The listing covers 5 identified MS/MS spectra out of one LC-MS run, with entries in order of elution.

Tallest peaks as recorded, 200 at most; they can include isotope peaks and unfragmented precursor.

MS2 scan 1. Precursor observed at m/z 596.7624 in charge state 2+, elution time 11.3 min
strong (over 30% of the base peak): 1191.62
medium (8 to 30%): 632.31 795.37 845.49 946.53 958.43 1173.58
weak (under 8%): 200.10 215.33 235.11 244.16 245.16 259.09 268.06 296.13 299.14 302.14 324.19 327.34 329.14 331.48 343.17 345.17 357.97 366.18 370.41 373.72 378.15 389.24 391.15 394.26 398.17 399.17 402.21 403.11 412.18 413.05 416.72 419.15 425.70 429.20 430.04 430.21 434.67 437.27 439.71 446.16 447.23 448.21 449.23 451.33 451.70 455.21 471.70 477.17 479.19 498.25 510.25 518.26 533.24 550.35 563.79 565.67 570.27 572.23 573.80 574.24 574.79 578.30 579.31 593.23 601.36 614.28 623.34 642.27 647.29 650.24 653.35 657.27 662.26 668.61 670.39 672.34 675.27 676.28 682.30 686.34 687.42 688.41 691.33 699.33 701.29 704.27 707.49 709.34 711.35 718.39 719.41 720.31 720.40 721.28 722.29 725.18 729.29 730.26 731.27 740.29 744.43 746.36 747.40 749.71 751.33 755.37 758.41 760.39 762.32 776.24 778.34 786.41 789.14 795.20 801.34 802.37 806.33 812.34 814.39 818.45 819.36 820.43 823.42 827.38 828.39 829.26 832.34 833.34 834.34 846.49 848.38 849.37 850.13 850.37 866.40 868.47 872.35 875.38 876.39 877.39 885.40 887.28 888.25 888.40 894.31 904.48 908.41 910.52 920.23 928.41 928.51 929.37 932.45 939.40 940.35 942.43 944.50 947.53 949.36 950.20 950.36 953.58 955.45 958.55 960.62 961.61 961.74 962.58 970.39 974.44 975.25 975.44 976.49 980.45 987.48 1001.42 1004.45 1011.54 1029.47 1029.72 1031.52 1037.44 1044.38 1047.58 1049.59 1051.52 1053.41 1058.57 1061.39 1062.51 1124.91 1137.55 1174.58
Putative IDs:
1. YAYYNASGQR [near certain, 99%]
Ions assigned: y8 958.43 | y7 795.37 | y6 632.31 | y5 518.26 | y9 1029.47 | b3 398.17 | y7-NH3 778.34 | b5 675.27 | b5-H2O 657.27 | b2 235.11 | y4 447.23 | b7 833.34 | y3-NH3 343.17 | b8-H2O 872.35 | b6-NH3 729.29 | b7+i 834.34

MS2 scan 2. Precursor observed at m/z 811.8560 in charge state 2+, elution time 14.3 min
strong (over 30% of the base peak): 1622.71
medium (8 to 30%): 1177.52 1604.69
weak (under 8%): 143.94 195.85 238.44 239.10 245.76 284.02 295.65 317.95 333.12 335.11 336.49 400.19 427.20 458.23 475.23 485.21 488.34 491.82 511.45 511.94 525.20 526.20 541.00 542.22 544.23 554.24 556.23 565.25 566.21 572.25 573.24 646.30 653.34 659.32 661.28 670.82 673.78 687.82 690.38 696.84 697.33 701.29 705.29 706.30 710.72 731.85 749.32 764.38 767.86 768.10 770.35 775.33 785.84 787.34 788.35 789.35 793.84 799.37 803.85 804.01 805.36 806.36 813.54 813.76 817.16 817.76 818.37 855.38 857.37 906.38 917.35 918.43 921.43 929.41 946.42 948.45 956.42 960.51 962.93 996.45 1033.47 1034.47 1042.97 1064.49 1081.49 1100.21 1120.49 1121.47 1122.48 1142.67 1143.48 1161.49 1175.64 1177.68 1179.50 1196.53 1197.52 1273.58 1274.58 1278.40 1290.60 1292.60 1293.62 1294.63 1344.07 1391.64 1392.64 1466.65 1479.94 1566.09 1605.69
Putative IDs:
1. C(+57.02)ATLGSSQLYDHDR [very likely, 90%]
Ions assigned: prec 1622.71 | y10 1177.52 | y11 1290.60 | y12 1391.64 | y5 705.29 | y6 818.37 | b11-NH3 1179.50 | y7 946.42 | b8-H2O 787.34 | b5-H2O 485.21 | y8 1033.47 | y4 542.22 | b11 1196.53 | y11-NH3 1273.58 | y12-NH3²⁺ 687.82 | y9 1120.49 | y13²⁺ 731.85 | y12+i 1392.64 | b9 918.43 | y4-NH3 525.20 | y8+i 1034.47 | b3 333.12 | b10 1081.49 | y3 427.20 | b6-H2O 572.25 | y7-NH3 929.41 | y11-NH3+i 1274.58 | y4-NH3+i 526.20

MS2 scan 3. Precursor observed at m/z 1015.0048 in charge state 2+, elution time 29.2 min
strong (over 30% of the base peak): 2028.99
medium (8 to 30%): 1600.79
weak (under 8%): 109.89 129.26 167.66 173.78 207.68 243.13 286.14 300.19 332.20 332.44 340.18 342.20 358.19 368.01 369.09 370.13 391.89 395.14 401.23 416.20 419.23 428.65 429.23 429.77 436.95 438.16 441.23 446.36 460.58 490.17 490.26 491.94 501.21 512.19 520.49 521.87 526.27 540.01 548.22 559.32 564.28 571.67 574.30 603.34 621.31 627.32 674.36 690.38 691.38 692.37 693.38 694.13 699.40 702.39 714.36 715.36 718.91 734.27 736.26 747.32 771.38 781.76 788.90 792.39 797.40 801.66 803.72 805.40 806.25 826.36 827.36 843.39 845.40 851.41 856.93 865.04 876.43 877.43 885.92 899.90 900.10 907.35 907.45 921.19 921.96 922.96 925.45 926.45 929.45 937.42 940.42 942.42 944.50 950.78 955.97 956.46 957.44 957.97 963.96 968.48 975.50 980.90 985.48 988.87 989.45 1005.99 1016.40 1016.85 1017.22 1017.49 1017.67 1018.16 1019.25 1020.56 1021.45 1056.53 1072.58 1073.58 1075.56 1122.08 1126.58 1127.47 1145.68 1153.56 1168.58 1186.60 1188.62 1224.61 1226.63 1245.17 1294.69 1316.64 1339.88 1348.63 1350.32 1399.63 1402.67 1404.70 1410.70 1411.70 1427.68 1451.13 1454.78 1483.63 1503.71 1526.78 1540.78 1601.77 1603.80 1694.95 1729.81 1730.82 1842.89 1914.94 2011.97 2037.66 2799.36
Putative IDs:
1. SVLEPTSENPVADSIASNAK [very likely, 90%]
Ions assigned: prec 2028.99 | y16 1600.79 | y17 1729.81 | y18 1842.89 | b9 957.44 | y11 1072.58 | y5 490.26 | y11+i 1073.58 | b4 429.23 | b8 843.39 | y8 805.40 | b6 627.32 | y12 1186.60 | y9 876.43 | b3 300.19 | y16-NH3²⁺ 792.39 | y7 690.38 | b7 714.36 | b12 1224.61 | int(LEPT) 441.23 | y17+i 1730.82 | b7+i 715.36 | y18²⁺ 921.96 | b5 526.27 | y10 975.50 | prec-H2O²⁺ 1005.99 | y9+i 877.43 | b11 1153.56 | a9 929.45 | y7+i 691.38 | y4 419.23 | y3 332.20 | int(VLE) 342.20 | int(PTS) 286.14 | y12-H2O 1168.58 | y14 1402.67 | y15 1503.71 | y6 603.34 | b9-NH3 940.42

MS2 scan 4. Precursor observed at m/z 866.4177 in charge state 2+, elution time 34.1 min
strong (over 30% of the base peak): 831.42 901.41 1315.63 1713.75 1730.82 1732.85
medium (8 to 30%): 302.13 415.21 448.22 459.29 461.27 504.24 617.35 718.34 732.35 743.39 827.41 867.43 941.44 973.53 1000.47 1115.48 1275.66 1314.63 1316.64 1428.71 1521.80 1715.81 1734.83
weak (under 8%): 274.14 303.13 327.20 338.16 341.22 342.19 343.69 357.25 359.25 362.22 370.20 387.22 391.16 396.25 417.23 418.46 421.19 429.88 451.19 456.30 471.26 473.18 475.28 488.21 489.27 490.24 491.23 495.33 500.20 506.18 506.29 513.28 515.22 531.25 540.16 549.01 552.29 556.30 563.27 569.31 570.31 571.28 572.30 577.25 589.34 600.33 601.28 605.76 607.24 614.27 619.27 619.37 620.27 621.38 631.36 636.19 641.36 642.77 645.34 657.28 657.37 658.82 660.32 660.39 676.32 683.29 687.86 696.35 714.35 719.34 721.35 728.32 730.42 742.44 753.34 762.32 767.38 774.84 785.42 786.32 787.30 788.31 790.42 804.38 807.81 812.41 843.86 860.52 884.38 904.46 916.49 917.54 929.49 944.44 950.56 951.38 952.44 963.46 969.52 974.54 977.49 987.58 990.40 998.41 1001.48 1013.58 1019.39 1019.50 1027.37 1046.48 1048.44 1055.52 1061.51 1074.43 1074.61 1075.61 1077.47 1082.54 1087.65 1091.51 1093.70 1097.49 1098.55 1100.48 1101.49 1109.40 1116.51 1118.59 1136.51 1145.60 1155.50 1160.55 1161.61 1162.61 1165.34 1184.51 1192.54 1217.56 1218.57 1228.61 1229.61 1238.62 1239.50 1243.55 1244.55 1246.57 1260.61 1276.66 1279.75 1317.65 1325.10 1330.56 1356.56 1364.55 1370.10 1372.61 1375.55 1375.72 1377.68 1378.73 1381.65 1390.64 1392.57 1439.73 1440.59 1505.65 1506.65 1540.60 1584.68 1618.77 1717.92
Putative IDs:
1. ILDFQDVPNWENNK [near certain, 99%]
Ions assigned: y7 901.41 | b7 831.42 | b6 732.35 | y9 1115.48 | y4 504.24 | y8 1000.47 | a4 461.27 | y11 1390.64 | b3 342.19 | y7-NH3 884.38 | y8+i 1001.48 | y11-H2O 1372.61 | y10 1243.55 | b6-H2O 714.35 | y10+i 1244.55 | y9-H2O 1097.49 | y12²⁺ 753.34 | b4 489.27 | int(DFQ) 391.16 | y6 804.38 | b4-H2O 471.26 | b10 1228.61 | y12 1505.65 | y13 1618.77 | b10+i 1229.61
Looks chimeric with: SDVLPYLDGEAPMPPK (2+), giving b3 302.13 | y5 569.31 | y9 941.44 | y12 1314.63

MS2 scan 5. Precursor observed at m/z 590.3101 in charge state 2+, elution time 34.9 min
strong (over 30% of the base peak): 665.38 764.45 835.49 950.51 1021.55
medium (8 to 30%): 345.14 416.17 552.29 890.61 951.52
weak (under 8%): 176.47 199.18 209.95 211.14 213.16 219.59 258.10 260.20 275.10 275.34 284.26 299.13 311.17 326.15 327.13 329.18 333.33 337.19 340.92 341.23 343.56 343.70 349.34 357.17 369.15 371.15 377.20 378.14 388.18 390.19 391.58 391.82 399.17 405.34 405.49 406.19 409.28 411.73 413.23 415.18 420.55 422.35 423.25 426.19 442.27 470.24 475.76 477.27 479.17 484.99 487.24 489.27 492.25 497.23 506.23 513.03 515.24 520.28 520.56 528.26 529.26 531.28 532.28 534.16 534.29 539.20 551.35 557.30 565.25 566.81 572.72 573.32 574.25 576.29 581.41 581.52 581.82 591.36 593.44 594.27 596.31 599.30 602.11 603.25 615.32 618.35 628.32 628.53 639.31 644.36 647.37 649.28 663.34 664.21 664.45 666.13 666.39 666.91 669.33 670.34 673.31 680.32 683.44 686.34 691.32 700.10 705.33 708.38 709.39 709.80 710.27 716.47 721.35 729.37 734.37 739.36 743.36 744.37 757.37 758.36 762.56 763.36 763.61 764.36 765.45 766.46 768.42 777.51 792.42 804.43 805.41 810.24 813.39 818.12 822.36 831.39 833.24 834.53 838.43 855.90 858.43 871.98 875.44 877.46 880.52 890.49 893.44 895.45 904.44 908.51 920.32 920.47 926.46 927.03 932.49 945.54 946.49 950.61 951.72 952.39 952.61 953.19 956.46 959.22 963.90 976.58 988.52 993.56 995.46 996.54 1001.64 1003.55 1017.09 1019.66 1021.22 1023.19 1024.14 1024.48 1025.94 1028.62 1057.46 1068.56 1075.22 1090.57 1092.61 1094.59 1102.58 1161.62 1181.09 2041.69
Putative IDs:
1. SAADAVLEYLK [near certain, 99%]
Ions assigned: y9 1021.55 | y8 950.51 | y5 665.38 | y6 764.45 | y7 835.49 | y4 552.29 | b5 416.17 | b4 345.14 | y8+i 951.52 | y5+i 666.39 | a5 388.18 | b6 515.24 | y3 423.25 | y9-H2O 1003.55 | b4-H2O 327.13 | a6 487.24 | int(AAD) 258.10 | int(AVLE) 413.23 | int(VL) 213.16 | y8²⁺ 475.76 | b8-H2O 739.36 | y5-H2O 647.37 | b7 628.32 | y8-H2O 932.49 | b6-H2O 497.23 | int(ADAV) 357.17 | y2 260.20 | int(LEY) 406.19 | y6+i 765.45 | b8 757.37 | y4-H2O 534.29 | a8 729.37

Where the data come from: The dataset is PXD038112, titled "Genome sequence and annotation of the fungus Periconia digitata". Species: Periconia digitata. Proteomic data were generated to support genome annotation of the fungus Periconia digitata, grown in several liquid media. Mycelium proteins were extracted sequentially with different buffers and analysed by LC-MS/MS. Sample details: strain: Y3 (CNCM I-4278); material: mycelium. Enzyme used for proteolysis: trypsin. Analysis was carried out on timsTOF Pro.